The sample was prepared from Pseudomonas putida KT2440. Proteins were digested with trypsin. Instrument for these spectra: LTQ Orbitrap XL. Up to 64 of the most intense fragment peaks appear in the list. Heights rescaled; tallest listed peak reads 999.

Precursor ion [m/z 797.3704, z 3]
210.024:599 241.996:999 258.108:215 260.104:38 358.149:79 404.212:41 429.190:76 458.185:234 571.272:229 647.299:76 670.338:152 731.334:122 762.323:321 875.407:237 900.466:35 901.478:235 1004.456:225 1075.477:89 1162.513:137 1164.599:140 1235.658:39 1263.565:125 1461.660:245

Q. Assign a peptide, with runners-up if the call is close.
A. {"AADAEIVMQPTTSAELDQDGAEK": "near certain"}

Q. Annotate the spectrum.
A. 404.212 y(4), 647.299 y(6), 762.323 y(7), 875.407 y(8), 1004.456 y(9), 1075.477 y(10), 1162.513 y(11), 1263.565 y(12), 1461.660 y(14), 731.334 y(14)^2+, 258.108 b(3), 458.185 b(5), 571.272 b(6), 670.338 b(7), 260.104 internal MQ

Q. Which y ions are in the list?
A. y4, y6, y7, y8, y9, y10, y11, y12 and y14.

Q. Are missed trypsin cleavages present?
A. Missed sites: 0.